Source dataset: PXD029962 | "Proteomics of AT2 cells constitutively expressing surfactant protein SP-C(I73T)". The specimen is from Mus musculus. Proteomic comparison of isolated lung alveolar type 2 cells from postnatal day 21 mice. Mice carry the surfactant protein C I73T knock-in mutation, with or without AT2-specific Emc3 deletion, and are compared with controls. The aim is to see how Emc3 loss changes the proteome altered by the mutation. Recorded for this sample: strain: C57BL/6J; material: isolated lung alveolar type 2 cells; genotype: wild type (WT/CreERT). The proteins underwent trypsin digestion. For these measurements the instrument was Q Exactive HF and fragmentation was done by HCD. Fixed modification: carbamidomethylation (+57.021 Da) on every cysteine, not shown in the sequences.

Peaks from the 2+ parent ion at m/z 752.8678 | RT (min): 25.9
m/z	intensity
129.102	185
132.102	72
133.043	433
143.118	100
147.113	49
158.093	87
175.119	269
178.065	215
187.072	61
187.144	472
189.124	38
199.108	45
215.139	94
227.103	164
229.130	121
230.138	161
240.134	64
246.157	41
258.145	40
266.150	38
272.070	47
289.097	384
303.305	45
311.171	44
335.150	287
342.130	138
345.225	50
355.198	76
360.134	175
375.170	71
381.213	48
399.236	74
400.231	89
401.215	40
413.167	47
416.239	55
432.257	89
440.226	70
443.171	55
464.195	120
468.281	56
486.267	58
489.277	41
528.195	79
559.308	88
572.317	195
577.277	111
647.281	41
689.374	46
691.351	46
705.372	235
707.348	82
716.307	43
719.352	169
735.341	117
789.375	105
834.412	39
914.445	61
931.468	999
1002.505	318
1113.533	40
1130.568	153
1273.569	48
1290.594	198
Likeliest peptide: TLCQAPEKIECR [0.99]
Mods: only the fixed ones
Elemental formula: C61H105N19O21S2
Cleavages seen: 10 of 11
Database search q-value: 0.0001
Protein's organism: Mus musculus
Measured neutral mass: 1503.721 Da
Residues the ladder does not order: T1-L2
What each peak is:
129.102	185	?
132.102	72	?
133.043	433	immonium C(cam)
143.118	100	?
147.113	49	?
158.093	87	y1-NH3+
175.119	269	y1+
178.065	215	?
187.072	61	?
187.144	472	a2+
189.124	38	?
199.108	45	internal PE-CO
215.139	94	b2+
227.103	164	internal PE
229.130	121	?
230.138	161	?
240.134	64	internal EK-H2O
246.157	41	?
258.145	40	internal EK
266.150	38	?
272.070	47	?
289.097	384	internal CQ
303.305	45	?
311.171	44	?
335.150	287	y2+
342.130	138	?
345.225	50	?
355.198	76	internal PEK
360.134	175	internal CQA
375.170	71	b3+
381.213	48	?
399.236	74	?
400.231	89	?
401.215	40	?
413.167	47	?
416.239	55	?
432.257	89	?
440.226	70	?
443.171	55	?
464.195	120	y3+
468.281	56	internal PEKI
486.267	58	?
489.277	41	?
528.195	79	?
559.308	88	?
572.317	195	?
577.277	111	y4+
647.281	41	?
689.374	46	?
691.351	46	?
705.372	235	y5+
707.348	82	?
716.307	43	?
719.352	169	?
735.341	117	?
789.375	105	?
834.412	39	y6+
914.445	61	y7-NH3+
931.468	999	y7+
1002.505	318	y8+
1113.533	40	y9-NH3+
1130.568	153	y9+
1273.569	48	y10-NH3+
1290.594	198	y10+